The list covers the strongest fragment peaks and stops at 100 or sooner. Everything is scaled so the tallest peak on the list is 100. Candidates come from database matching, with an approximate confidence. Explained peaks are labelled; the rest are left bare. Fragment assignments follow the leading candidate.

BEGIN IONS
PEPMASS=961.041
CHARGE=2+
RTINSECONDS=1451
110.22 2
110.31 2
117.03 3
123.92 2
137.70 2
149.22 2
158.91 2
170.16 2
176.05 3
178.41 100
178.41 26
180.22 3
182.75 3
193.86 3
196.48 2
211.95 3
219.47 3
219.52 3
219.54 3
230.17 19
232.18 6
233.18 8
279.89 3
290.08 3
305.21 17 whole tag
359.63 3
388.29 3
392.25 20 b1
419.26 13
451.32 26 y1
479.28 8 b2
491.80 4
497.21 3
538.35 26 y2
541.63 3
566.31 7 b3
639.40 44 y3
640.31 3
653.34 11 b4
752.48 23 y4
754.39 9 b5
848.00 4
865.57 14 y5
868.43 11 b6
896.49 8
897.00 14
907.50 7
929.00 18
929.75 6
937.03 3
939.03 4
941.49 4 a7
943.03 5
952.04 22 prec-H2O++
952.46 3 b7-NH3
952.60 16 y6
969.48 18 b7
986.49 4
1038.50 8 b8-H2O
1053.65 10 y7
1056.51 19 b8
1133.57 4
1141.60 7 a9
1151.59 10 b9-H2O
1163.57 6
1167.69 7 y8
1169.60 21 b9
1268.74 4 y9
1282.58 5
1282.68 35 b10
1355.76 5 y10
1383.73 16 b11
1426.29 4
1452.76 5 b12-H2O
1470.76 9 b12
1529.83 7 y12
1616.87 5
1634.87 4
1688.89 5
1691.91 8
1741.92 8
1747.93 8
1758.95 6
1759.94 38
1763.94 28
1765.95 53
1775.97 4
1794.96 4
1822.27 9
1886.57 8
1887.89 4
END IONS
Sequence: [TMTpro]-SSSSTNTSLLTSK[TMTpro]
Conf.: almost certain, 99%
Lower-ranked matches: none
Chemical formula: C68[13C]14H143N17[15N]4O30
Theoretical neutral mass: 1920.0661 Da
Share of listed intensity explained: 46%
Backbone bonds with an ion: 12 of 12
From protein: CDKN2A-interacting protein (CDKN2AIP, Q9NXV6)
Protein positions: 349-361
Organism: Homo sapiens

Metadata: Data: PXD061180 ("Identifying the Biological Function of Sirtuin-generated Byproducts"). In terms of species, the sample is from Homo sapiens. The study asks whether O-acetyl-ADP-ribose, a byproduct of sirtuin deacetylation, and related metabolites bind proteins. HCT116 cell lysates were treated with water or each metabolite, heated over a temperature gradient, and the soluble proteome was quantified in one TMTpro multiplex using a proteome integral solubility (PISA) assay. The runs are basic reversed-phase fractions of that single multiplex. Experimental condition: strain: HCT116; material: cell lysate; extract: soluble fraction after 48-58 °C heat gradient; multiplexed treatments: water control, O-acetyl-ADP-ribose, ADP-ribose, nicotinamide, NAD, AMP (1 mM each). Protease used: trypsin. The mass spectrometer used was Orbitrap Fusion Lumos, with HCD as the fragmentation method.